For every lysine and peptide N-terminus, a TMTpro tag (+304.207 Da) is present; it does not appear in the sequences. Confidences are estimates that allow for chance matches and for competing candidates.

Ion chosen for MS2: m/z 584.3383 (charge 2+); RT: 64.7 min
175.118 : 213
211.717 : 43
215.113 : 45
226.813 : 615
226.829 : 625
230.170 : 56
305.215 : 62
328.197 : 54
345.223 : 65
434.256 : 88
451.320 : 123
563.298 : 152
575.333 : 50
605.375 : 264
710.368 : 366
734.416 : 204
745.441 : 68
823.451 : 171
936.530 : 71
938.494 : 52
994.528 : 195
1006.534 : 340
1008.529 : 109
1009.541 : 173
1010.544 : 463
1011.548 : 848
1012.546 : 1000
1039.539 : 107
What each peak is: 175.12 y1, 345.22 y3, 605.38 y5, 734.42 y6, 434.26 b1, 563.30 b2, 710.37 b3, 823.45 b4, 936.53 b5, 215.11 y2-NH3, 328.20 y3-NH3, 575.33 precursor-H2O^2, 305.22 tag ion
Peptide: EEFILGR, 0.99
Modified residues: only the fixed ones | Elemental formula: C47[13C]7H87N11[15N]2O15 | Calculated mass: 1166.6620 Da | Precursor mass error: +0.0 ppm | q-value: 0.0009 | Protein match: tRNA uridine 5-carboxymethylaminomethyl modification enzyme MnmG (mnmG, Q6MGL6) | Position in protein: 398-404 | Taxon: Bdellovibrio bacteriovorus | Stretches of unproven order: none

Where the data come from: Origin (species): Bdellovibrio bacteriovorus HD100. Proteins were proteolysed with trypsin. Acquisition was done on Orbitrap Fusion Lumos.